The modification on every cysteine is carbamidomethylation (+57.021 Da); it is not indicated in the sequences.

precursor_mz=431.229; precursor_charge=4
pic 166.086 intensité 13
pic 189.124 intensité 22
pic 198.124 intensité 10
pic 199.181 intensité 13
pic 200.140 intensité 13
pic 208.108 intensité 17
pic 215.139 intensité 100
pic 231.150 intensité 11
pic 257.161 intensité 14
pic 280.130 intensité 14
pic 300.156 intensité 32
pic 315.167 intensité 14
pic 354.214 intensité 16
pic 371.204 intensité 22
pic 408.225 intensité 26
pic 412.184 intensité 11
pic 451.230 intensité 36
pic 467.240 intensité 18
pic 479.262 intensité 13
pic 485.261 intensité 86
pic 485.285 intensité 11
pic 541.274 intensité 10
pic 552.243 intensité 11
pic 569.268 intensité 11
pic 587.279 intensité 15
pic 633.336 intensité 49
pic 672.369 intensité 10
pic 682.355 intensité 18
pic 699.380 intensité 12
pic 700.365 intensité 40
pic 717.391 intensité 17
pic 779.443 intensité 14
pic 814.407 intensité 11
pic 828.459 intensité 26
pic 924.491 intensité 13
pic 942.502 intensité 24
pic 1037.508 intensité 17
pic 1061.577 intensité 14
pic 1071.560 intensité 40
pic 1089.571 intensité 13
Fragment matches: {"y1+": 166.09, "int(GAK)": 257.16, "y2+": 280.13, "b3+": 315.17, "int(PGAK)": 354.21, "int(GAKN)": 371.20, "y3+": 408.23, "b4-NH3+": 412.18, "y4+": 479.26, "b6-H2O+": 569.27, "b6+": 587.28, "y6+": 633.34, "a7+": 672.37, "b7-H2O+": 682.36, "b7+": 700.37, "b8+": 828.46, "b9-H2O+": 924.49, "b9+": 942.50, "a10+": 1061.58, "b10-H2O+": 1071.56, "b10+": 1089.57}
Best match: KDANGTIKNFPGAKNF - very strong, 99%
Calculated mass: 1720.8897 Da
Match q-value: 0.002
Protein: Glutamate dehydrogenase (gdh-1, Q23621)
Protein positions: 330-345
Protein's organism: Caenorhabditis elegans

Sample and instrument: Sample source (organism): Caenorhabditis elegans. Protein cleavage by chymotrypsin.